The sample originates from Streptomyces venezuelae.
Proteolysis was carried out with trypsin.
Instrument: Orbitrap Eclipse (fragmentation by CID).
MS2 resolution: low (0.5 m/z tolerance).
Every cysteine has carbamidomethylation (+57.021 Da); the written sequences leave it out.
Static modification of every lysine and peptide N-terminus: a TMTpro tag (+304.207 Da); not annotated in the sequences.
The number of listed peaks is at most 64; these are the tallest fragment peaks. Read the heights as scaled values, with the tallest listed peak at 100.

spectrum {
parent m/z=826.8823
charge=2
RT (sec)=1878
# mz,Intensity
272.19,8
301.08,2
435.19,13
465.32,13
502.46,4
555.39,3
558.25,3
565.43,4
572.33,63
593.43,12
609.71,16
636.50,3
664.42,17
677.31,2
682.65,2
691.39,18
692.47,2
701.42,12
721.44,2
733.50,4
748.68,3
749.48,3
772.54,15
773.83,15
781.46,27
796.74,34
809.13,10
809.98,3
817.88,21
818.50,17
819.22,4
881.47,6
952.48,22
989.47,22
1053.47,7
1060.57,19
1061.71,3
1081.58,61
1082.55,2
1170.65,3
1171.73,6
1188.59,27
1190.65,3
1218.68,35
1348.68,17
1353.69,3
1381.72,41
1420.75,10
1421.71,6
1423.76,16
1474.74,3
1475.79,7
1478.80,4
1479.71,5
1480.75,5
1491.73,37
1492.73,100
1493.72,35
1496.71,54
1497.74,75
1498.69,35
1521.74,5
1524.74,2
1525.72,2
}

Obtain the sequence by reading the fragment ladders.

A precursor at m/z 826.8823 with charge 2+ means a neutral mass of 1651.750 Da.

Take water plus a proton (19.018) as the start and read the y series from the C-terminus:
y2 272.19: +253.17 = a gap that may be P + R (this step gives no order)
y3 435.19: +163.00 = Y
y4 572.33: +137.14 = H
y5 701.42: +129.09 = E
y6 772.54: +71.12 = A
y8 989.47: +216.93 = a gap that may be C(+57.02) + G (this step gives no order)
y9 1060.57: +71.10 = A
y10 1188.59: +128.02 = Q
Remaining mass between the last y ion and MH+: 464.17 = C(+57.02) with the terminal +304.21

b series from the N-terminal end, starting value H+ (1.007):
b1 465.32: +464.31 = C(+57.02) with the terminal +304.21
b2 593.43: +128.11 = Q
b3 664.42: +70.99 = A
b5 881.47: +217.05 = a gap that may be C(+57.02) + G (this step gives no order)
b6 952.48: +71.01 = A
b7 1081.58: +129.10 = E
b8 1218.68: +137.10 = H
b9 1381.72: +163.04 = Y
b10 1478.80: +97.08 = P
Taking water and the last b ion from MH+ leaves 155.95 = R

Partial sequence: CQA[217.05 Da]AEHYPR.

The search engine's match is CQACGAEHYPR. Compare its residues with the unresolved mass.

- C(+57.02)G: calculated 217.052, observed 217.05
Its calculated mass is 1651.752 Da, and the precursor gives 1651.750.

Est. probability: 99%
Peak labels: 572.33 is y4; 1081.58 is b7; 1381.72 is b9; 1218.68 is b8; 1188.59 is y10; 952.48 is b6; 989.47 is y8; 817.88 is p-H2O^2; 1060.57 is y9; 691.39 is b9^2; 664.42 is b3; 772.54 is y6; 435.19 is y3; 465.32 is b1; 701.42 is y5; 593.43 is b2; 272.19 is y2; 1053.47 is a7; 881.47 is b5; 565.43 is a2; 1478.80 is b10; 636.50 is a3; 1170.65 is y10-H2O; 1061.71 is y9 13C; 1353.69 is a9; 555.39 is y4-NH3; 1190.65 is a8; 1082.55 is b7 13C